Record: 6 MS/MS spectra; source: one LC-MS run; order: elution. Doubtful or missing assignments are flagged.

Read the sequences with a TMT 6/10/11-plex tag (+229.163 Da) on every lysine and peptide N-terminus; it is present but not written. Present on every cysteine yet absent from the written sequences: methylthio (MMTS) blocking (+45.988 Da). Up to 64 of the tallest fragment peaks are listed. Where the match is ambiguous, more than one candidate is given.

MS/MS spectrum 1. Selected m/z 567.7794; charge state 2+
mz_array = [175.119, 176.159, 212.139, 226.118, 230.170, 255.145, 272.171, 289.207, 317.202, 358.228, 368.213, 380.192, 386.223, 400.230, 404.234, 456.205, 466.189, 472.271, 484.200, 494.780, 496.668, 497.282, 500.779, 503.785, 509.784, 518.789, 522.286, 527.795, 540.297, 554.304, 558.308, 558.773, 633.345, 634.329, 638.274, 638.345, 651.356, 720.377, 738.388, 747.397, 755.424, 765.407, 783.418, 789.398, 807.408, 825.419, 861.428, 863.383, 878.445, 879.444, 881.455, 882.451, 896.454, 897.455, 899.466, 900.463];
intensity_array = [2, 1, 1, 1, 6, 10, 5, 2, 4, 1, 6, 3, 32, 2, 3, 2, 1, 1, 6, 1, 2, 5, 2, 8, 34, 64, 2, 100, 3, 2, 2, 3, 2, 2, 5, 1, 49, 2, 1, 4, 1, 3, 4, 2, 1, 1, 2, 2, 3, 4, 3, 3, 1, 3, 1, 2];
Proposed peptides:
1) SS[Phospho]PGPQPR - very likely, 95%
Peak annotations: 175.119 y1; 272.171 y2; 400.230 y3; 497.282 y4; 554.304 y5; 651.356 y6; 317.202 b1; 484.200 b2; 638.274 b4; 863.383 b6; 255.145 y2-NH3; 634.329 y6-NH3; 720.377 y7-H3PO4; 386.223 b2-H3PO4; 466.189 b2-H2O; 540.297 b4-H3PO4; 765.407 b6-H3PO4; 289.207 a1; 456.205 a2; 518.789 precursor-H3PO4^2+; 558.773 precursor-H2O^2+; 226.118 PQ internal; 380.192 PGPQ internal; 230.170 intact tag

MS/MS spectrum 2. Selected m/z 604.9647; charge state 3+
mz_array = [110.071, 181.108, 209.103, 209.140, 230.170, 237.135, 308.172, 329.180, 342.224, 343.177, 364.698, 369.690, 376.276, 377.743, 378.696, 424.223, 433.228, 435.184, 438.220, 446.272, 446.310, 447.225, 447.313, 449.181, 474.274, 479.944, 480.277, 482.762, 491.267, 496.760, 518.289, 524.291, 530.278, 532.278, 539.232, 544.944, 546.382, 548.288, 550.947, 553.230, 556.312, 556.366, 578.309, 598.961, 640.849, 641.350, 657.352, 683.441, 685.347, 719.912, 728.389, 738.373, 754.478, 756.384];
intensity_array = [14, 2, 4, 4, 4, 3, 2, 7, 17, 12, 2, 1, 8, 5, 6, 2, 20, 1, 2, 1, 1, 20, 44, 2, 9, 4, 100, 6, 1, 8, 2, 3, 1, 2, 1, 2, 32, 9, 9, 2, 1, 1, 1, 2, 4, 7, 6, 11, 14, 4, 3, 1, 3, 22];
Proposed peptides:
1) GRS[Phospho]SS[Phospho]GHAHVAK isolated at M+1 - long shot, 30%
2) GRS[Phospho]S[Phospho]SGHAHVAK isolated at M+1 - long shot, 30%
3) GRSS[Phospho]S[Phospho]GHAHVAK isolated at M+1 - long shot, 20%
Peak annotations for the leading candidate: 376.276 y1; 447.313 y2; 546.382 y3; 683.441 y4; 342.224 y4^2+; 754.478 y5; 377.743 y5^2+; 446.272 y6^2+; 308.172 AHV internal; 110.071 imm. H; 230.170 intact tag

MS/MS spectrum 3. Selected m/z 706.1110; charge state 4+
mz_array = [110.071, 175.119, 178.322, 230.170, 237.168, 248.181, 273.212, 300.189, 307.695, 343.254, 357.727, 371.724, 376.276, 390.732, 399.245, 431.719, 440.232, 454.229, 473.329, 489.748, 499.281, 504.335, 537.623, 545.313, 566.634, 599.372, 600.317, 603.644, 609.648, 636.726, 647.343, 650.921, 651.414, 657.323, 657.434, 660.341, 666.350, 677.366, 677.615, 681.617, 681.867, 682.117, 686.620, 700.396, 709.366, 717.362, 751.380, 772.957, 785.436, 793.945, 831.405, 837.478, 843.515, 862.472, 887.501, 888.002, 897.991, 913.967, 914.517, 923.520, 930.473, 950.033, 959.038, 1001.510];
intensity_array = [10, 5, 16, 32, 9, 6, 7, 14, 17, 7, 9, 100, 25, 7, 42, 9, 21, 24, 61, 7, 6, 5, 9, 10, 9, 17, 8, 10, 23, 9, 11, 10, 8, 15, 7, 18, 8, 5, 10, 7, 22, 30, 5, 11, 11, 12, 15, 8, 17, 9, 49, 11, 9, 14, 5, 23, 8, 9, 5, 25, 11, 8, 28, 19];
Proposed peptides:
1) LSDDGNVAHKNSELGQGS[Phospho]PK isolated at M+1 - very likely, 90%
Peak annotations: 376.276 y1; 473.329 y2; 237.168 y2^2+; 343.254 b1; 545.313 b3; 660.341 b4; 717.362 b5; 831.405 b6; 930.473 b7; 1001.510 b8; 499.281 b10^3+; 599.372 y4-H3PO4; 300.189 y4-H3PO4^2+; 489.748 y7-NH3^2+; 110.071 imm. H; 230.170 intact tag

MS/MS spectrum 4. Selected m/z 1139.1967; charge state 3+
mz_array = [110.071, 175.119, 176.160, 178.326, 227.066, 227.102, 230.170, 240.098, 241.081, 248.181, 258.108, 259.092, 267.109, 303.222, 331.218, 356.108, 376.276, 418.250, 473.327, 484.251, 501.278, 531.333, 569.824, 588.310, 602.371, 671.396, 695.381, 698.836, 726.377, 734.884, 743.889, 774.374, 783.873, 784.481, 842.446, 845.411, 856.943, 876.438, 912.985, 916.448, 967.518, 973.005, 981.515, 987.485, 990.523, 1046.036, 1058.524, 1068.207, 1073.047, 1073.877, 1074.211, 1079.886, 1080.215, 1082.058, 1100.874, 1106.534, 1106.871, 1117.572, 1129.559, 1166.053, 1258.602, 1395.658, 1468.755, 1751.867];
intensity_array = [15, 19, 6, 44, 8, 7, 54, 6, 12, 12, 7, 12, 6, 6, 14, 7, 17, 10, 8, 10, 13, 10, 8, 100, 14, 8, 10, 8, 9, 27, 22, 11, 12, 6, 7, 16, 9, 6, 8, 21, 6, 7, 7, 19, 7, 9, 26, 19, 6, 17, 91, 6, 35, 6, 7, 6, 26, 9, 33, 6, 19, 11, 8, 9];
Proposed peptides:
1) TSLAS[Phospho]LRS[Phospho]EQSN[Deamidated]GSVLHEAAAAAADSPAGTR - very likely, 90%
Peak annotations: 175.119 y1; 501.278 y5; 588.310 y6; 774.374 y8; 845.411 y9; 916.448 y10; 987.485 y11; 1058.524 y12; 1129.559 y13; 1258.602 y14; 1395.658 y15; 1751.867 y19; 876.438 y19^2+; 331.218 b1; 418.250 b2; 531.333 b3; 602.371 b4; 484.251 y5-NH3; 671.396 b5-H3PO4; 784.481 b6-H3PO4; 783.873 b12-H3PO4^2+; 1166.053 b20-H3PO4^2+; 303.222 a1; 1106.534 precursor-H3PO4^3+; 240.098 EQ-H2O internal; 258.108 EQ internal; 267.109 HE internal; 110.071 imm. H; 230.170 intact tag

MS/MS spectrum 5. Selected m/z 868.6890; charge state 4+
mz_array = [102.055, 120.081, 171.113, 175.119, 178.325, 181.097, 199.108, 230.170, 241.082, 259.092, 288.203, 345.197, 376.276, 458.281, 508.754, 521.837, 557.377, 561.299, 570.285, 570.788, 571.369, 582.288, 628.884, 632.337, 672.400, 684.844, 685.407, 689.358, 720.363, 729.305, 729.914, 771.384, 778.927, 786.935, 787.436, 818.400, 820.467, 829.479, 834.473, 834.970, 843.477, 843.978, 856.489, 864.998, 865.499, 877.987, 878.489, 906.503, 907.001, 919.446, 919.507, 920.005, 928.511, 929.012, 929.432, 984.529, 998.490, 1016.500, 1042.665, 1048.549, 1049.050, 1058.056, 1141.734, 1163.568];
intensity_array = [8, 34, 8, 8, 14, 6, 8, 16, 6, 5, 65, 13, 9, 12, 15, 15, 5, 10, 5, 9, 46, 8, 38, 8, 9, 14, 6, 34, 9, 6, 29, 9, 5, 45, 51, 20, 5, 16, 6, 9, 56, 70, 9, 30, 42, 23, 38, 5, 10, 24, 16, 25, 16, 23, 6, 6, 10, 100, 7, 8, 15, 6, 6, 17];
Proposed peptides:
1) DLLNKVDSDNLCTEEIFPTEGAGTDLR isolated at M+2 - near certain, 98%
Peak annotations: 175.119 y1; 288.203 y2; 561.299 y5; 632.337 y6; 689.358 y7; 818.400 y8; 919.446 y9; 1016.500 y10; 508.754 y10^2+; 1163.568 y11; 582.288 y11^2+; 345.197 b1; 458.281 b2; 571.369 b3; 685.407 b4; 1042.665 b5; 521.837 b5^2+; 1141.734 b6; 628.884 b7^2+; 672.400 b8^2+; 729.914 b9^2+; 786.935 b10^2+; 843.477 b11^2+; 998.490 y10-H2O; 834.473 b11-H2O^2+; 834.970 b11-NH3^2+; 171.113 PT-CO internal; 181.097 PT-H2O internal; 199.108 PT internal; 241.082 EE-H2O internal; 259.092 EE internal; 102.055 imm. E; 120.081 imm. F; 230.170 intact tag; 787.436 b10^2+ 13C; 843.978 b11^2+ 13C

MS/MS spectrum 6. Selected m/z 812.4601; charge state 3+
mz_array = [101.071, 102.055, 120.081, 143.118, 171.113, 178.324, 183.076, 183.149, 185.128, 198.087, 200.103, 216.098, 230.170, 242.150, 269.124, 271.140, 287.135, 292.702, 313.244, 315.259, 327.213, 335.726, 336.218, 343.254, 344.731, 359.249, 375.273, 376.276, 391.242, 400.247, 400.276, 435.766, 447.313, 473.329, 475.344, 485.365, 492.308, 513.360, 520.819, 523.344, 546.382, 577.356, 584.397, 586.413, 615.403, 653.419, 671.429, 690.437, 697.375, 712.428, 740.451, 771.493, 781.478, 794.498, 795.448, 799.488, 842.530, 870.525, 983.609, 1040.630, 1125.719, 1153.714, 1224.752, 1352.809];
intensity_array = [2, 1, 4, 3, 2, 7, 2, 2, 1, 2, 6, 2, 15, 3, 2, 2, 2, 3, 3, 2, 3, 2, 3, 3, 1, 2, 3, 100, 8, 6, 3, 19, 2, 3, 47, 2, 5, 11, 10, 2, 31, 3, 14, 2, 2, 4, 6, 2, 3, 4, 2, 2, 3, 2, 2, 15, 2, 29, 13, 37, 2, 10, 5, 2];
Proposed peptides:
1) IGIASQALGIAQASLDCAVK isolated at M+2 - near certain, 99%
Peak annotations: 376.276 y1; 475.344 y2; 546.382 y3; 697.375 y11^2+; 343.254 b1; 400.276 b2; 513.360 b3; 584.397 b4; 671.429 b5; 799.488 b6; 870.525 b7; 983.609 b8; 1040.630 b9; 1153.714 b10; 1224.752 b11; 1352.809 b12; 359.249 y1-NH3; 653.419 b5-H2O; 781.478 b6-H2O; 315.259 a1; 485.365 a3; 771.493 a6; 842.530 a7; 1125.719 a10; 143.118 GI-CO internal; 171.113 GI internal; 185.128 IA internal; 198.087 SQ-H2O internal; 200.103 QA internal; 216.098 SQ internal; 242.150 GIA internal; 269.124 ASQ-H2O internal; 271.140 AQA internal; 287.135 ASQ internal; 101.071 imm. Q; 230.170 intact tag

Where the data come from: Species sampled: Mus musculus. Conditions of this sample: strain: C57BL/6J; material: quadriceps muscle; extract: TiO2 phosphopeptide enrichment (acetyl-lysine flow-through); sex: male; mixed groups: young, aged, aged + Corylin, pooled reference. Proteins were digested with trypsin. Run on Orbitrap Fusion Lumos.